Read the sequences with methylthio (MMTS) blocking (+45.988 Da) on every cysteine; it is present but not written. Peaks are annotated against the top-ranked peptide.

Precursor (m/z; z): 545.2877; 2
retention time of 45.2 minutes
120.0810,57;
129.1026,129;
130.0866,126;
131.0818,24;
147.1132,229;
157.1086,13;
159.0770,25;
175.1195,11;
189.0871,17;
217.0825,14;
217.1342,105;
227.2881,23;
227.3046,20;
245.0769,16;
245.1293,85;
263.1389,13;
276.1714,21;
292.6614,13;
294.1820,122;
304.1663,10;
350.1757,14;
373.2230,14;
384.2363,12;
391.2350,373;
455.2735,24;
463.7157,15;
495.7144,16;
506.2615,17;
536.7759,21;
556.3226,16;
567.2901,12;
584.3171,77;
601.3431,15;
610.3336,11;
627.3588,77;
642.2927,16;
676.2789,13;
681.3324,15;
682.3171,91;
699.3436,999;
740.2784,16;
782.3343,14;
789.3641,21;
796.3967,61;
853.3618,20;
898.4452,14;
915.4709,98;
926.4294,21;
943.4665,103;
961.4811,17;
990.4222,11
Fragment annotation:
147.1132,y1
294.1820,y2
391.2350,y3
506.2615,y4
384.2363,b3
455.2735,b4
584.3171,b5
292.6614,b5++
699.3436,b6
350.1757,b6++
796.3967,b7
943.4665,b8
129.1026,y1-H2O
130.0866,y1-NH3
276.1714,y2-H2O
373.2230,y3-H2O
567.2901,b5-NH3
681.3324,b6-H2O
682.3171,b6-NH3
556.3226,a5
915.4709,a8
536.7759,prec-NH3++
217.0825,internal ED-CO
217.1342,internal PF-CO
245.0769,internal ED
245.1293,internal PF
120.0810,imm(F)
Sequence: RINAEDPFK
Conf.: firm
Modifications: none; Calculated monoisotopic mass: 1088.5615 Da; Error: -0.6 ppm; Cleavages seen: 6 of 8

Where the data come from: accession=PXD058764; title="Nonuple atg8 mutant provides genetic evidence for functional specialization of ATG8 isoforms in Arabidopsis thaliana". Taxon: Arabidopsis thaliana. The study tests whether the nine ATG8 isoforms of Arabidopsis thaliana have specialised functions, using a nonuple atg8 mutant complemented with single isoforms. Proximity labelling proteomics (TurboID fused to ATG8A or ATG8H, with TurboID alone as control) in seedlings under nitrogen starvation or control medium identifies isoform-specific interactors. Conditions of this sample: strain: Col-0; material: seedlings, 7-day-old; extract: streptavidin pull-down of biotinylated proteins, on-bead trypsin digest. For digestion, trypsin was used. The measurements used Orbitrap Exploris 480 as the mass spectrometer and HCD for fragmentation.